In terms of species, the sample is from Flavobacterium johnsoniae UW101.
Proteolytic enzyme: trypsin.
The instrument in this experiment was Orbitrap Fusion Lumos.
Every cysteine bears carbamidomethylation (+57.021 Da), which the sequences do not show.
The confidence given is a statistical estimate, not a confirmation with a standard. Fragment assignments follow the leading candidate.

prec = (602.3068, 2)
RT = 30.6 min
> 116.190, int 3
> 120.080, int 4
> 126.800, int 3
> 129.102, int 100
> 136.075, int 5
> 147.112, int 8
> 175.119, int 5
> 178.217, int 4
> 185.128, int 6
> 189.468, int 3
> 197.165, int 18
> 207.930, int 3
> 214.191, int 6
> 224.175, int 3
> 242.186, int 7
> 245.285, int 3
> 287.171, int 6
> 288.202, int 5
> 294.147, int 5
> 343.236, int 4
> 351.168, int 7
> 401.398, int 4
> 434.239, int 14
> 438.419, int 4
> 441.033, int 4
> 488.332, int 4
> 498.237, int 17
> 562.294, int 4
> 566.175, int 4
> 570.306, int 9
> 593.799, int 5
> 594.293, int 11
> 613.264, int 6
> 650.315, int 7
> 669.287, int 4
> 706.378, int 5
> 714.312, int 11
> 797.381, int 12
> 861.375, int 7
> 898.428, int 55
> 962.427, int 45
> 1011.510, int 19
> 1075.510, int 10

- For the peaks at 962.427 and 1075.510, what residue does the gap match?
  Observed difference: 113.083. Matching residue: leucine or isoleucine (L/I). Residue mass: 113.084.

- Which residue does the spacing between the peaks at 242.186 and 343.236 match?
  For a gap of 101.050, the match is threonine (T), with residue mass 101.048.

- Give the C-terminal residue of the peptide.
  Lysine (K)

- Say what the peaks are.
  {"147.112": "y1 +K", "294.147": "y2 +M(+15.99)", "351.168": "y3 +G", "498.237": "y4 +F", "613.264": "y5 +D", "714.312": "y6 +T", "861.375": "y7 +F", "962.427": "y8 +T", "1075.510": "y9 +I", "242.186": "b2 +KI", "343.236": "b3 +T", "706.378": "b6 +FTD", "129.102": "y1-H2O", "434.239": "y4-CH4SO", "650.315": "y6-CH4SO", "797.381": "y7-CH4SO", "898.428": "y8-CH4SO", "1011.510": "y9-CH4SO", "224.175": "b2-H2O", "287.171": "b5-H2O^2", "214.191": "a2", "570.306": "p-CH4SO^2", "593.799": "p-NH3^2", "120.080": "immonium F"}

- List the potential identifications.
  KITFTDFGM(+15.99)K [0.99]

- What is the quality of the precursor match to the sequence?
  The computed m/z is 602.3075; the error is therefore -1.2 ppm.

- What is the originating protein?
  Lipid/polyisoprenoid-binding YceI-like domain-containing protein (Fjoh_1780, A5FJ04), residues 158 to 167.

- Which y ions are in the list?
  y1, y2, y3, y4, y5, y6, y7, y8 and y9.

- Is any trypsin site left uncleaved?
  1 missed: after K1.